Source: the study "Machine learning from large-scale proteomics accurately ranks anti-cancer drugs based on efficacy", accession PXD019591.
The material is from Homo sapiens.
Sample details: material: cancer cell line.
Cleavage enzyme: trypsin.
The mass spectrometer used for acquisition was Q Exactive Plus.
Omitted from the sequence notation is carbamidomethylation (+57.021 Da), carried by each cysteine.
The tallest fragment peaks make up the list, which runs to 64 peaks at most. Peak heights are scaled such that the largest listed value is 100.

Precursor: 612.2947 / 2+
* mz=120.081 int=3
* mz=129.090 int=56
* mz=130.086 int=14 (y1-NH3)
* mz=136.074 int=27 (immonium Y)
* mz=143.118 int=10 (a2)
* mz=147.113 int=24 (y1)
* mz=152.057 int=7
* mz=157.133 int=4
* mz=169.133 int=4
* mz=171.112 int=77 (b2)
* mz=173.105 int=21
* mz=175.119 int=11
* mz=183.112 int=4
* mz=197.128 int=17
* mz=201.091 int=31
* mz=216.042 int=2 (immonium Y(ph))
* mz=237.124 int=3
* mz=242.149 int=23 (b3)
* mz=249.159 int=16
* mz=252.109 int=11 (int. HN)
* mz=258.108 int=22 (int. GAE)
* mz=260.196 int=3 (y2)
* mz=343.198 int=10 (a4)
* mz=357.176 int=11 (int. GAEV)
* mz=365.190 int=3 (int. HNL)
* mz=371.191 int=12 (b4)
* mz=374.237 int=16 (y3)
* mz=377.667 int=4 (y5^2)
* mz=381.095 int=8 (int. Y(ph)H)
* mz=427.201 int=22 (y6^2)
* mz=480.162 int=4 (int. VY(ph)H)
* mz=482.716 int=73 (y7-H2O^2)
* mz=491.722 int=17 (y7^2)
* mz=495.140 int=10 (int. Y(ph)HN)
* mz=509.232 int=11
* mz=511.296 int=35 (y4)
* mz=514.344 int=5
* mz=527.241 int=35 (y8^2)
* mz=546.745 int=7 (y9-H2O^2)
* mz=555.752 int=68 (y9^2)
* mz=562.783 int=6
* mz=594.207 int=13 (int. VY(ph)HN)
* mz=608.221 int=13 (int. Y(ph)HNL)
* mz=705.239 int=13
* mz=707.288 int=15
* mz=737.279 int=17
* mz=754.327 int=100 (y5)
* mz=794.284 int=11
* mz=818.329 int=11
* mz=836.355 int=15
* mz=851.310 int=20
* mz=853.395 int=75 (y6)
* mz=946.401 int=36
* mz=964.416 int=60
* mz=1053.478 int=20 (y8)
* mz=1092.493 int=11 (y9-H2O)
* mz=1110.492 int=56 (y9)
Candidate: IGAEVY(ph)HNLK (confident)
PTMs: phosphorylation on Y6
Chemical formula: C52H83N14O18P
Theoretical neutral mass: 1222.5747 Da
Error: +0.1 ppm
Intensity explained: 68%
Bonds covered: 9 of 9
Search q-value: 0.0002
Taxon: Homo sapiens
Precursor neutral mass: 1222.575 Da